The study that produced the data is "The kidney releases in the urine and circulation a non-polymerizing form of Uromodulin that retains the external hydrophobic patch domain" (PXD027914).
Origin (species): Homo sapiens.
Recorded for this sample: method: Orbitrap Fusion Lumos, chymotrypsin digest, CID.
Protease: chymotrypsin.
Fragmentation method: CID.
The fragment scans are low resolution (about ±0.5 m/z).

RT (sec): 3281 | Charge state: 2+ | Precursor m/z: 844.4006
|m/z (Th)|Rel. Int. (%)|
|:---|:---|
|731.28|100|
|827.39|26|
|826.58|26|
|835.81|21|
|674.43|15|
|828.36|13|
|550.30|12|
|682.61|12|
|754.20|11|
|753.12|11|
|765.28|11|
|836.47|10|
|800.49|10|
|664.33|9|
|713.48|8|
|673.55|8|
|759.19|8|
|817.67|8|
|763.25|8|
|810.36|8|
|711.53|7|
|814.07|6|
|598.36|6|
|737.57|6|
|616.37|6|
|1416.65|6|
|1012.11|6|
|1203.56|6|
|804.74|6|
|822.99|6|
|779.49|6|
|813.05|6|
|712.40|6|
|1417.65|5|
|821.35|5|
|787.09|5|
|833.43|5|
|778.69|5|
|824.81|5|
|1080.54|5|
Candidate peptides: {"LEGEEC[Carbamidomethyl]RLSGEGVGPV": "45%", "something else": "55%"}
Peak identities:
1416.65  b13+
1417.65  b13+ M+1